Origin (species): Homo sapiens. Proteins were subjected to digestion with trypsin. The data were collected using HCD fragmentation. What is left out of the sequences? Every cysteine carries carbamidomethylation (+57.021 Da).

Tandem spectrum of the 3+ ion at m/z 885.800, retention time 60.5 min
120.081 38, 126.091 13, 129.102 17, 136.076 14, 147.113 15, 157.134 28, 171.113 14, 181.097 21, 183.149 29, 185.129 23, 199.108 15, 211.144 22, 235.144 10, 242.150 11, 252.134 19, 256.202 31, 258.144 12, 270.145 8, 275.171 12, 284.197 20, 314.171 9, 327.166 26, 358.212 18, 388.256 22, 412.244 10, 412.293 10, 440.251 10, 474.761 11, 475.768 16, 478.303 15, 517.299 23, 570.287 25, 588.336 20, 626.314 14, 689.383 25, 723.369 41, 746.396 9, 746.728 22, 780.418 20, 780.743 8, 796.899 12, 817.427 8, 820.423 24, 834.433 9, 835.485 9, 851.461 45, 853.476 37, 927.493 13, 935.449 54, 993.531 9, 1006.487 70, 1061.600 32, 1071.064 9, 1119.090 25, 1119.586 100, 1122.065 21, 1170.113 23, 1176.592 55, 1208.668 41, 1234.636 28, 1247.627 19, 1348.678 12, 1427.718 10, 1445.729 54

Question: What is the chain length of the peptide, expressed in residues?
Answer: A total of 25 residues.

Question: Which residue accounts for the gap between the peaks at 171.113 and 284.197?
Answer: The gap equals 113.084 and corresponds to leucine or isoleucine (L/I), which has a residue mass of 113.084.

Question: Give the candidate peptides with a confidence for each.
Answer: [+42.0106]-KLPVSSAQPLFPTAGLADMTAELQK
Est. probability: 90%

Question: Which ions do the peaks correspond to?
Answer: 120.081 is imm(F), 129.102 is y1-H2O, 147.113 is y1, 157.134 is LA-CO internal, 171.113 is b1, 181.097 is PT-H2O internal, 183.149 is LP-CO internal, 185.129 is LA internal, 199.108 is PT internal, 211.144 is LP internal, 242.150 is LQ internal, 252.134 is PTA-H2O internal, 256.202 is a2, 258.144 is y2-NH3, 270.145 is PTA internal, 275.171 is y2, 284.197 is b2, 314.171 is AEL internal, 327.166 is PTAG internal, 358.212 is PLF internal, 388.256 is y3, 440.251 is PTAGL internal, 475.768 is b9 2+, 517.299 is y4, 570.287 is PVSSAQ internal, 588.336 is y5, 689.383 is y6, 723.369 is y14 2+, 796.899 is y15 2+, 820.423 is y7, 853.476 is b8, 935.449 is y8, 1006.487 is y9, 1176.592 is y11, 1234.636 is y24-NH3 2+, 1247.627 is y12, 1348.678 is y13, 1427.718 is y14-H2O, 1445.729 is y14